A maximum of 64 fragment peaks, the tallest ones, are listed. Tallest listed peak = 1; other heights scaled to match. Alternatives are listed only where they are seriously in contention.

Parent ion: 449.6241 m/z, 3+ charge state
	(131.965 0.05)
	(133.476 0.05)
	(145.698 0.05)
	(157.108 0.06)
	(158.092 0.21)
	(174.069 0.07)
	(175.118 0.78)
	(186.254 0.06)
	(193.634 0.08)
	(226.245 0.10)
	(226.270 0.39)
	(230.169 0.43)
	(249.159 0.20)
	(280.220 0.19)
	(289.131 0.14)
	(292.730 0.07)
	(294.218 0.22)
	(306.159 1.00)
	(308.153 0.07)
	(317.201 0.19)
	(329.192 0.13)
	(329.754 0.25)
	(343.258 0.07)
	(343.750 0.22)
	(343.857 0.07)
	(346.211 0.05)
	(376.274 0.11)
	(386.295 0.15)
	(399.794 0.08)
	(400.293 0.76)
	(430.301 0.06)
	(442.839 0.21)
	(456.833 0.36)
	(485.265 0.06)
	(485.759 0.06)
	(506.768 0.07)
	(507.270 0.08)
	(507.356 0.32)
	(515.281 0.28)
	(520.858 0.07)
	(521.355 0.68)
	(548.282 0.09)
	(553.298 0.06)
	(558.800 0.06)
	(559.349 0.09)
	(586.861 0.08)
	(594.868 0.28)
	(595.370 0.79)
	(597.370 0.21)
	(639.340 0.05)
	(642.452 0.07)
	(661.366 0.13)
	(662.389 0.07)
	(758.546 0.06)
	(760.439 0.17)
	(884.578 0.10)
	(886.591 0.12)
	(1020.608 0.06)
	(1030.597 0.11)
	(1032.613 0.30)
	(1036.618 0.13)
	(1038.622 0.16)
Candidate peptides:
1) (+229.16)-K(+229.16)VLLEMR: 0.99
Formula: C55[13C]8H113N13[15N]2O14S
Bond coverage: 6 of 6
Organism: Homo sapiens
Measured neutral mass: 1345.850 Da
Stretches of unproven order: none
Peak assignments: y1-H2O (157.11) | y1-NH3 (158.09) | y1 (175.12) | whole tag (230.17) | y2-NH3 (289.13) | b1++ (294.22) | y2 (306.16) | b2++ (343.75) | b3++ (400.29) | b4++ (456.83) | b5++ (521.36) | y4 (548.28) | y5 (661.37) | y6 (760.44)

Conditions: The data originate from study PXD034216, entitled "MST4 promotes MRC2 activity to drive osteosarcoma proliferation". The sample was taken from Homo sapiens. Cell pellets lysed in SDT buffer, FASP trypsin digestion, TMT 6-plex labelling, high-pH reverse-phase fractionation, nanoLC C18 separation, Orbitrap data-dependent top10 HCD acquisition in positive mode. Conditions of this sample: strain: SaOS-2; material: osteosarcoma cells; tmt mix: MST4 overexpression and empty vector control, three replicates each. The proteins underwent trypsin digestion. MS2 spectra: HCD, acquired on Orbitrap Fusion.